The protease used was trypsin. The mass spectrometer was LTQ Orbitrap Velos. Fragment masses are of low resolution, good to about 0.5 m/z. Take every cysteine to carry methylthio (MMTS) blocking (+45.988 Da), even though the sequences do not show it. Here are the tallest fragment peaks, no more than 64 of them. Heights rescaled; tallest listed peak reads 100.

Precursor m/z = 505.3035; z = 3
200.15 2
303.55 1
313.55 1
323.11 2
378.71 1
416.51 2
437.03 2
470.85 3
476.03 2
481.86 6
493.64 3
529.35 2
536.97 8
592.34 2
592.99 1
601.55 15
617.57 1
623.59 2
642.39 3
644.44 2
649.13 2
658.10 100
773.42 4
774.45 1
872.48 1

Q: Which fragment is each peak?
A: y3 +IKR = 416.51 | y5 +DL = 644.44 | y6 +E = 773.42 | y7 +V = 872.48 | y9^2+ +SL = 536.97 | y10^2+ +E = 601.55 | y11^2+ +L = 658.10 | y12^3+ +K = 481.86 | b2 +AK = 200.15 | b6 = 642.39 | y10-H2O^2+ = 592.34 | y11-H2O^2+ = 649.13 | y6 isotope = 774.45

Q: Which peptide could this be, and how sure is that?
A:
  AKLESLVEDLIKR | 0.99